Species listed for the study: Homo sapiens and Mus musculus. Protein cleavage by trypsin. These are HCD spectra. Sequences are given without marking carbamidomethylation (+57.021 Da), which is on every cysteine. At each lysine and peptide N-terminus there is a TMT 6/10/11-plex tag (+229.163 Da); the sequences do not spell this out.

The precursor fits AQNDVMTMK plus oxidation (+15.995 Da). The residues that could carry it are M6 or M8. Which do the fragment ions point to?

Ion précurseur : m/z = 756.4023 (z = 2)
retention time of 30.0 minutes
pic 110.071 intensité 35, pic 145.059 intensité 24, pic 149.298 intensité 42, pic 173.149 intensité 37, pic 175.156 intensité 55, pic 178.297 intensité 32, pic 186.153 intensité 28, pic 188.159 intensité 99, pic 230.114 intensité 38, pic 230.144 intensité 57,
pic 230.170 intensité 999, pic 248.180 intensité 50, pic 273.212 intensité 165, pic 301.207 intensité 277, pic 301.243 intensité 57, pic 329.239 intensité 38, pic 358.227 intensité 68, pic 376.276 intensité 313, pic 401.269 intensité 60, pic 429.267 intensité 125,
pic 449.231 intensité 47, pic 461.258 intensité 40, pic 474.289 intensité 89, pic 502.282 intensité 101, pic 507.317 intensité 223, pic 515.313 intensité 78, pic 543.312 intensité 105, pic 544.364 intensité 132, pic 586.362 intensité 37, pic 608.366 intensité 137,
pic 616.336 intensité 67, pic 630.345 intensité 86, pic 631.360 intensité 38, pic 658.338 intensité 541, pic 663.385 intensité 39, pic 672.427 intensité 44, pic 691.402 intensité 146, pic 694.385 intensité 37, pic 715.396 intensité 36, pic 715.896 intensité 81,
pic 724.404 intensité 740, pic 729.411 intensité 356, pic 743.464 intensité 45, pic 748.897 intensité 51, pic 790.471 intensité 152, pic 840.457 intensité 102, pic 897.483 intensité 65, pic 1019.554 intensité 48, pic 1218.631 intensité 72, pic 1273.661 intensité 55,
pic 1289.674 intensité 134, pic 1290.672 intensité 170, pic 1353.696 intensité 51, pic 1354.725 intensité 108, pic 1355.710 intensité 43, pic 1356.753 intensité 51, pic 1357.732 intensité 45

y2 at 507.317 and y3 at 608.366 will fit M6 but will not fit M8. Modified at M6: AQNDVM(+15.99)TMK.

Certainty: high
What each peak is:
m/z 230.170: tag ion
m/z 273.212: a1
m/z 301.207: b1
m/z 376.276: y1
m/z 401.269: a2
m/z 429.267: b2
m/z 507.317: y2
m/z 515.313: a3
m/z 543.312: b3
m/z 608.366: y3
m/z 630.345: a4
m/z 658.338: b4
m/z 691.402: y4-CH4SO
m/z 724.404: precursor-CH4SO++
m/z 790.471: y5-CH4SO